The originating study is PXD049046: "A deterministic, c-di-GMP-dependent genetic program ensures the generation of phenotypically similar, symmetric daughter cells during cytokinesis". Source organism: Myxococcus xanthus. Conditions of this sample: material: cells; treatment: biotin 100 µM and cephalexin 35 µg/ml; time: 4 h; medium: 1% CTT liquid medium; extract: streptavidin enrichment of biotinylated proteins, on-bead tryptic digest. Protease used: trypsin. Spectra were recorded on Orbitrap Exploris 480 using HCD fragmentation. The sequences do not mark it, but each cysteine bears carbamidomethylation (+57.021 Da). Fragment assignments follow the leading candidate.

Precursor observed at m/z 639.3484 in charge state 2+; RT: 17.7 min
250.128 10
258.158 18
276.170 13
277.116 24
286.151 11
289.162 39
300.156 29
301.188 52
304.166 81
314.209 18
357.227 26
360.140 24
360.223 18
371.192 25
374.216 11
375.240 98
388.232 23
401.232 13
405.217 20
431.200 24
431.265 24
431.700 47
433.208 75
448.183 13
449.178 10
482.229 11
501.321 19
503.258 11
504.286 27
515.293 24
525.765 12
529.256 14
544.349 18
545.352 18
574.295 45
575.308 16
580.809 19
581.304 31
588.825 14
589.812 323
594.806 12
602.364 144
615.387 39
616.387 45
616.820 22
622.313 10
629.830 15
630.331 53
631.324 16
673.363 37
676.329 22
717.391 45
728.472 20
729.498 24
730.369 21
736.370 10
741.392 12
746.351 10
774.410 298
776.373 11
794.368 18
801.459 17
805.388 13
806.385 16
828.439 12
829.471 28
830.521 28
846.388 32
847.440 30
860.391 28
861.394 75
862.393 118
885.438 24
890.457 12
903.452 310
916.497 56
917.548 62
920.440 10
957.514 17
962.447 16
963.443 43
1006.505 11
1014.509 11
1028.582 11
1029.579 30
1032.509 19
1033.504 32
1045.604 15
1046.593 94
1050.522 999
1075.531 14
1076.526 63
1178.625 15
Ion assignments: 374.216: y3 +AQR; 503.258: y4 +E; 574.295: y5 +A; 673.363: y6 +V; 801.459: y7 +K; 401.232: y7^2; 916.497: y8 +D; 1029.579: y9 +I; 515.293: y9^2; 588.825: y10^2 +F; 286.151: y2-NH3; 957.514: b9-H2O
Potential peptides:
  TFIDKVAEAQR, probability 90%
Modifications: none | Bond coverage: 8 of 10 | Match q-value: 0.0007 | Measured neutral mass: 1276.682 Da | Order not fixed by the main ion series: A9-R11